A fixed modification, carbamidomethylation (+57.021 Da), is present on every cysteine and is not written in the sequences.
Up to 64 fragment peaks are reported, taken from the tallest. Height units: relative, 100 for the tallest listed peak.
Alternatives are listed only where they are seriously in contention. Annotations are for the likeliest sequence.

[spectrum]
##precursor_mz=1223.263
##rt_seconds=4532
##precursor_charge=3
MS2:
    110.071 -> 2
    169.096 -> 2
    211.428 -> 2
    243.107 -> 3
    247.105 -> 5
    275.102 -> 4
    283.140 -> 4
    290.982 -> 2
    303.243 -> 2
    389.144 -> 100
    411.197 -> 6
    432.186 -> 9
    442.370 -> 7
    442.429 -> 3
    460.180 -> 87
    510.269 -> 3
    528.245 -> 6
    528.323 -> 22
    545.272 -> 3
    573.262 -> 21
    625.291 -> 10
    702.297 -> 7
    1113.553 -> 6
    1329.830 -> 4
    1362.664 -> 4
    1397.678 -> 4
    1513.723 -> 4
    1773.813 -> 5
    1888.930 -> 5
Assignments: [(528.323, "y5+"), (1113.553, "y11+"), (1397.678, "y13+"), (1773.813, "y16+"), (275.102, "b2+"), (389.144, "b3+"), (460.180, "b4+"), (573.262, "b5+"), (702.297, "b6+"), (247.105, "a2+"), (432.186, "a4+"), (169.096, "AP internal"), (243.107, "NQ internal"), (283.140, "PAN internal"), (411.197, "PANQ internal"), (625.291, "PANQVD internal"), (110.071, "immonium H")]
Likeliest peptide: [Gln->pyro-Glu]-QYNAIEATAPANQVDVLLFNDFHGNVAEDARPGK, high
Modifications: cyclisation to pyroglutamate on the N-terminus | Molecular formula: C162H243N45O53 | Calculated monoisotopic mass: 3666.7703 Da | Intensity explained: 87% | Cleavages seen: 9 of 33 | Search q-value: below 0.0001 | From protein: 5'-Nucleotidase C-terminal domain-containing protein (HMPREF9195_01411, A0AA87NRB0) | Observed mass: 3666.767 Da | Order taken from the database: Q1-Y2, A7-L18, F19-D21, F22-H23, G24-D29, A30-K34

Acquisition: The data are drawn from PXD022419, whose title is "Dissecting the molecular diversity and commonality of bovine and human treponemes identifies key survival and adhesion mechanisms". Sample conditions: material: cell pellet. Protease used: trypsin. Source instrument: Q Exactive.